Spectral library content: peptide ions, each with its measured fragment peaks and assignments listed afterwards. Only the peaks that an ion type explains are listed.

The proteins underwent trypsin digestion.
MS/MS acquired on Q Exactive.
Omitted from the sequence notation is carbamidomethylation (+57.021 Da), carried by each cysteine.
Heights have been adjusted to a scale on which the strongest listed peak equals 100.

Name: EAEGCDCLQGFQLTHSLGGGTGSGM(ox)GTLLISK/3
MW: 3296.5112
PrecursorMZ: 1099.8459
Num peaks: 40
173.091 40 a2
183.075 48 b2-H2O
187.070 32 internal-EG
201.086 52 b2
234.143 90 y2
276.063 21 internal-CD
312.117 29 b3-H2O
329.091 19 internal-EGC-H2O
330.128 17 b3
333.084 22 internal-GCD
347.100 10 internal-EGC
347.226 61 y3
369.140 32 b4-H2O
460.312 43 y4
462.126 20 internal-EGCD
529.167 25 b5-H2O
644.194 22 b6-H2O
731.461 24 y7
895.454 18 y19++
951.995 18 y20++
1007.509 25 y21-NH3++
1079.567 26 y11
1086.070 28 y23-CH4SO++
1102.380 22 b10-H2O
1109.064 16 y23-H2O++
1118.070 65 y23++
1118.570 100 y23++ iso1
1173.092 16 y24-H2O++
1173.595 36 y24-NH3++
1182.092 25 y24++
1237.634 18 y13
1238.639 26 y25++
1294.655 18 y14
1318.657 10 y26++
1351.670 59 y15
1376.181 14 y27++
1456.171 20 y28++
1464.774 17 y16
1551.791 27 y17
1688.863 18 y18
Match confidence: 0.99